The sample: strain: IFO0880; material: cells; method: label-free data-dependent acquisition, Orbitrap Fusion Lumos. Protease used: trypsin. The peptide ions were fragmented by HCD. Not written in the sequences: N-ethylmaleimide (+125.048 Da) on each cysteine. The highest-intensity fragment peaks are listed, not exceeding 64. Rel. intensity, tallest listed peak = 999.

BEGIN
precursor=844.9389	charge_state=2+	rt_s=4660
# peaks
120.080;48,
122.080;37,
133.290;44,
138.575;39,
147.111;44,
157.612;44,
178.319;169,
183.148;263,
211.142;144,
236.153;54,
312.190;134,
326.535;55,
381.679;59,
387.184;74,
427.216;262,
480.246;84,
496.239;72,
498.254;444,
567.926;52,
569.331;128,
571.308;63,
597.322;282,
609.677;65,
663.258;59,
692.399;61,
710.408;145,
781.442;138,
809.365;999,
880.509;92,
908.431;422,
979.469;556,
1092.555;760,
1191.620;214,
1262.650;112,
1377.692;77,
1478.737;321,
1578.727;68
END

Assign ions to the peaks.
120.080 = Imm-F, 147.111 = y1, 183.148 = a2, 211.142 = b2, 312.190 = b3, 387.184 = internal-TDAV, 427.216 = b4, 480.246 = b5-H2O, 496.239 = y4, 498.254 = b5, 569.331 = a6, 597.322 = b6, 663.258 = internal-PTDFSD, 692.399 = b7-H2O, 710.408 = b7, 781.442 = b8, 809.365 = y7, 880.509 = b9, 908.431 = y8, 979.469 = y9, 1092.555 = y10, 1191.620 = y11, 1262.650 = y12, 1377.692 = y13, 1478.737 = y14

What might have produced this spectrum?
1. PITDAVLAVPTDFSDK [99%]

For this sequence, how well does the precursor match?
Theoretical m/z = 844.9407, thus error = -2.1 ppm.